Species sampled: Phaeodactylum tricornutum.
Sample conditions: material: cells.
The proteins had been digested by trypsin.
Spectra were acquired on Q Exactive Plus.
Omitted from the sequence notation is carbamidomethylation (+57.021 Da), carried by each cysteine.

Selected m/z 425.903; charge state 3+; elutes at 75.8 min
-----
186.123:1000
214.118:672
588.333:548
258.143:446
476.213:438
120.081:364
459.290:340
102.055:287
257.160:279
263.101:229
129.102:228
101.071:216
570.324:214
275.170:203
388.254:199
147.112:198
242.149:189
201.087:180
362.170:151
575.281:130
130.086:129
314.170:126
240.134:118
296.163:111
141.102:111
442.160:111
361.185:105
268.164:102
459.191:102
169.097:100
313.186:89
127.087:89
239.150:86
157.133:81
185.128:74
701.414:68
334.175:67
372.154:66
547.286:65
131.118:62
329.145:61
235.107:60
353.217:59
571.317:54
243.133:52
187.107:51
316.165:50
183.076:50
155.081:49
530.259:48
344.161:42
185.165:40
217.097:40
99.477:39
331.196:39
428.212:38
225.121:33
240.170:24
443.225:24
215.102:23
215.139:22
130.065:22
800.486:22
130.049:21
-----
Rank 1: NVFDVIEALQK, probability 0.99
Modified residues: none; Calculated monoisotopic mass: 1274.6871 Da; Bond coverage: 9 of 10; Protein: Phosphoglycerate kinase (PTTT1_LOCUS21198, A0A8J9S5R0); Taxon: Phaeodactylum tricornutum; Neutral mass: 1274.687 Da; Residues the ladder does not order: N1-V2
Explained peaks: immonium Q (101.071) | immonium E (102.055) | immonium F (120.081) | y1-H2O (129.102) | y1-NH3 (130.086) | y1 (147.112) | int AL-CO (157.133) | int EA-H2O (183.076) | int AL (185.128) | a2 (186.123) | int DV-CO (187.107) | int EA (201.087) | b2 (214.118) | int DV (215.102) | int IE-CO (215.139) | int IE-H2O (225.121) | int FD-CO (235.107) | int LQ (242.149) | int IE (243.133) | y2-H2O (257.160) | y2-NH3 (258.143) | int FD (263.101) | y2 (275.170) | int ALQ (313.186) | int IEA (314.170) | b3-NH3 (344.161) | b3 (361.185) | int VFD (362.170) | y3 (388.254) | b4-NH3 (459.191) | y4 (459.290) | b4 (476.213) | a5 (547.286) | y5-H2O (570.324) | b5 (575.281) | y5 (588.333) | y6 (701.414) | y7 (800.486)